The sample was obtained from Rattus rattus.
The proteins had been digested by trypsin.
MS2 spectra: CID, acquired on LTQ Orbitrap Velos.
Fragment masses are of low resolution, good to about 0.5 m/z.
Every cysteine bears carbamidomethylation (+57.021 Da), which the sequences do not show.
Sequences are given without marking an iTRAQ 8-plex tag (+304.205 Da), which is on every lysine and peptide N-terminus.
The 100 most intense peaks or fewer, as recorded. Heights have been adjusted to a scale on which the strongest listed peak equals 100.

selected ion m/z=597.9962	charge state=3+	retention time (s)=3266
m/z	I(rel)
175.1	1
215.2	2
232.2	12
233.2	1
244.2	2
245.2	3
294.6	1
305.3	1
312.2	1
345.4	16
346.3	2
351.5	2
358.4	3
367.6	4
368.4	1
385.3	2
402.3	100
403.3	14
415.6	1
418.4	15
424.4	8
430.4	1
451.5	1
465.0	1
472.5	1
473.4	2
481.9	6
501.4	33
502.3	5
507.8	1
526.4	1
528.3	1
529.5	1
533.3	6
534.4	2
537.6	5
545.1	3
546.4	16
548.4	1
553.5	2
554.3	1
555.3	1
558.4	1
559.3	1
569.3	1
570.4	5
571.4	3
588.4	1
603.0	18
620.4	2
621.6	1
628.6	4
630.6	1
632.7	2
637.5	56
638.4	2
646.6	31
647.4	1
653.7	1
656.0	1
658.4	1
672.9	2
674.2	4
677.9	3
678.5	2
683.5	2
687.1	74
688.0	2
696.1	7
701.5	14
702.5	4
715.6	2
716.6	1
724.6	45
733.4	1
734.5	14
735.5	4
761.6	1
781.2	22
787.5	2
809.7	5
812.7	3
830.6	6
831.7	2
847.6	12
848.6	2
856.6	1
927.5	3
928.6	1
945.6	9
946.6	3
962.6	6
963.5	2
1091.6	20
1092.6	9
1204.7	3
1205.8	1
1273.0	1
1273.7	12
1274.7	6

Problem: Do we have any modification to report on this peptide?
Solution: No, there is none to report.

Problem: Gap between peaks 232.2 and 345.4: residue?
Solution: The residue mass of leucine or isoleucine (L/I) is 113.1, which matches the gap of 113.2.

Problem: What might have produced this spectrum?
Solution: IDSNLDELSVGLGR
Est. probability: 99%

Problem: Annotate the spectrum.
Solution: 232.2: y2; 345.4: y3; 402.3: y4; 501.4: y5; 701.5: y7; 351.5: y7^2+; 945.6: y9; 473.4: y9^2+; 418.4: b1; 533.3: b2; 620.4: b3; 734.5: b4; 847.6: b5; 962.6: b6; 1091.6: b7; 546.4: b7^2+; 1204.7: b8; 603.0: b8^2+; 646.6: b9^2+; 696.1: b10^2+; 724.6: b11^2+; 781.2: b12^2+; 809.7: b13^2+; 385.3: y4-NH3; 570.4: y6-H2O; 683.5: y7-H2O; 927.5: y9-H2O; 1273.7: b9-H2O; 637.5: b9-H2O^2+; 687.1: b10-H2O^2+; 715.6: b11-H2O^2+; 403.3: y4 M+1; 502.3: y5 M+1; 534.4: b2 M+1; 621.6: b3 M+1; 702.5: y7 M+1; 735.5: b4 M+1; 848.6: b5 M+1; 928.6: y9-H2O M+1; 946.6: y9 M+1; 963.5: b6 M+1; 1092.6: b7 M+1; 1205.8: b8 M+1

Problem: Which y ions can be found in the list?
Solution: y2, y3, y4, y5, y7 and y9.